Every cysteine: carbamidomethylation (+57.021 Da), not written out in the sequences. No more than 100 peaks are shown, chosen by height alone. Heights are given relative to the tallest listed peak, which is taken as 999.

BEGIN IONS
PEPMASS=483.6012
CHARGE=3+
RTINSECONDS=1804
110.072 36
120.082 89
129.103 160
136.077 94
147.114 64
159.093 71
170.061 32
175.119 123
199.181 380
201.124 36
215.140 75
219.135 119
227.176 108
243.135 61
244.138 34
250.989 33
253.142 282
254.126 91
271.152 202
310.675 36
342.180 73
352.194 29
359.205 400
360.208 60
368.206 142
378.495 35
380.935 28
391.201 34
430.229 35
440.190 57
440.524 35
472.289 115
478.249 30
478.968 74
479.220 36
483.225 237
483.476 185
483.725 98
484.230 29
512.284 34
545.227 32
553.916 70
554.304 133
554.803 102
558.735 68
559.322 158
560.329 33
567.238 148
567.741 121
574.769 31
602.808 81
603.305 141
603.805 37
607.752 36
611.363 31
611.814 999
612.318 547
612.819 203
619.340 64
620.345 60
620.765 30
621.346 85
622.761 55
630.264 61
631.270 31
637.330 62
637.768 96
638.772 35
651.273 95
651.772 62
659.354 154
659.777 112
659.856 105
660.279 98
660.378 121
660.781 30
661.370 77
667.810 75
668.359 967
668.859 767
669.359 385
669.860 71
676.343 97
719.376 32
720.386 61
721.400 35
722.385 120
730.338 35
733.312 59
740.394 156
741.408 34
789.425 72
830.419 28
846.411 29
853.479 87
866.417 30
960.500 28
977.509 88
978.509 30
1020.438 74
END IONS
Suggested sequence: ILDRYQTSLPSR
ID confidence: 99%
Modified residues: none | Formula: C63H105N19O20 | Calculated mass: 1447.7783 Da | Neutral mass: 1447.782 Da | Residues the ladder does not order: R4-Y5, P10-S11
Ions assigned:
175.119 y(1)
359.205 y(3)
472.289 y(4)
559.322 y(5)
554.304 y(9)++
611.814 y(10)++
668.359 y(11)++
227.176 b(2)
661.370 b(5)
789.425 b(6)
977.509 b(8)
342.180 y(3)-NH3
602.808 y(10)-H2O++
603.305 y(10)-NH3++
659.354 y(11)-H2O++
199.181 a(2)
201.124 int SL
430.229 int QTSL
136.077 immonium Y
360.208 y(3) isotope
554.803 y(9)++ isotope
560.329 y(5) isotope
603.805 y(10)-NH3++ isotope
612.318 y(10)++ isotope
612.819 y(10)++ 2nd isotope
659.856 y(11)-H2O++ isotope
668.859 y(11)++ isotope
669.359 y(11)++ 2nd isotope
669.860 y(11)++ 3rd isotope
978.509 b(8) isotope

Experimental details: Sample source (organism): Homo sapiens. Protease for the digest: trypsin. Note that fragmentation was by HCD.